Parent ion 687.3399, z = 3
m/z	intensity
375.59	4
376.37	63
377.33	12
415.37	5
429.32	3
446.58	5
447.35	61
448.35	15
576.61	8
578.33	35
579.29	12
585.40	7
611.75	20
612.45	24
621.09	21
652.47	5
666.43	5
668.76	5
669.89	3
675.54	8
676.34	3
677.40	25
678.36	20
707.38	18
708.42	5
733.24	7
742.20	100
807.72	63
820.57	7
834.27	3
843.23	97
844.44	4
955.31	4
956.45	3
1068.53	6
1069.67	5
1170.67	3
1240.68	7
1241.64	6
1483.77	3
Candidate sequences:
  QFFADC(+57.02)GEITALEMAK(+229.16) - 99%
Formula: C88[13C]4H143N20[15N]O28S2
Mass error: +1.0 ppm
From protein: RNA binding protein (PAPYR_1901, A0ABQ8UYD9)
Organism: Paratrimastix pyriformis
Measured neutral mass: 2058.998 Da
Stretches of unproven order: Q1-E8
Labelled peaks: [(376.37, "y1"), (447.35, "y2"), (578.33, "y3"), (707.38, "y4"), (820.57, "y5"), (446.58, "y6²⁺"), (955.31, "b8"), (1068.53, "b9"), (585.40, "b10²⁺"), (1240.68, "b11"), (621.09, "b11²⁺"), (677.40, "b12²⁺"), (742.20, "b13²⁺"), (807.72, "b14²⁺"), (843.23, "b15²⁺"), (429.32, "y2-H2O"), (576.61, "b10-H2O²⁺"), (611.75, "b11-H2O²⁺"), (377.33, "y1 13C"), (448.35, "y2 13C"), (579.29, "y3 13C"), (708.42, "y4 13C"), (1241.64, "b11 13C")]

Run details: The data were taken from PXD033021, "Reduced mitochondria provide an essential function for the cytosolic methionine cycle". Sample origin: Paratrimastix pyriformis. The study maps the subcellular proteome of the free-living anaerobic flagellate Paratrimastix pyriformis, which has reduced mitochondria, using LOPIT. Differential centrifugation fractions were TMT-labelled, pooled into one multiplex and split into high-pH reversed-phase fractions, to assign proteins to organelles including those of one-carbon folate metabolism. Sample details: material: cells; tmt channels: differential centrifugation subcellular fractions (LOPIT). Proteins were subjected to digestion with trypsin. MS2 spectra: CID, acquired on Orbitrap Fusion. Fragment masses are of low resolution, good to about 0.5 m/z.